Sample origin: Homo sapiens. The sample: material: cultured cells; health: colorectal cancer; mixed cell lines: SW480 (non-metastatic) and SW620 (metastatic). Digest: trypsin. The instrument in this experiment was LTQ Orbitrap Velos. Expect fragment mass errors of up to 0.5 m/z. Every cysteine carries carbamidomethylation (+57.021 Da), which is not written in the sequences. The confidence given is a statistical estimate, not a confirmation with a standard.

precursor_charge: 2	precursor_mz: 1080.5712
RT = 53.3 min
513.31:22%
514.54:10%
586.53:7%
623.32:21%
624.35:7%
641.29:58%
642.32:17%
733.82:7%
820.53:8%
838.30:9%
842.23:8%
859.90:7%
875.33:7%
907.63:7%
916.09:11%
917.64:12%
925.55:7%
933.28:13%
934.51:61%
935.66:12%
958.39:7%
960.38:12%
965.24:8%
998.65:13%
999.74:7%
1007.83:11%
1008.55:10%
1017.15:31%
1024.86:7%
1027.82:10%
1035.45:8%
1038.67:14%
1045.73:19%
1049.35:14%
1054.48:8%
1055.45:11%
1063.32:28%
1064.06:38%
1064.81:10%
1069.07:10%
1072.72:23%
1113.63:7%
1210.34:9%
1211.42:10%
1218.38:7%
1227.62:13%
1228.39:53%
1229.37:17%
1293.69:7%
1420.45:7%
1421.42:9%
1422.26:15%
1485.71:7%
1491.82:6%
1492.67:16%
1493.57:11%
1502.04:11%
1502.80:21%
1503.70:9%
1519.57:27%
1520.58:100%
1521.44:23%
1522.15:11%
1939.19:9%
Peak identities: y6 641.29 | y9 +GKV 925.55 | y11 +MG 1113.63 | b7 960.38 | b12 1420.45 | b13 +V 1519.57 | y6-H2O 623.32 | y9-H2O 907.63 | b10-NH3 1218.38 | b13-NH3 1502.80 | b17-H2O++ 934.51 | a13 1491.82 | y6 isotope 642.32 | b13-NH3 isotope 1503.70
Proposed peptides:
1) FLREWVESMGGKVPPATQK, probability 90%
Modifications: none; Elemental formula: C98H154N26O27S; Cleavages seen: 5 of 18; Measured neutral mass: 2159.128 Da; Residues the ladder does not order: F1-E7, M9-G10, G11-K12, P14-K19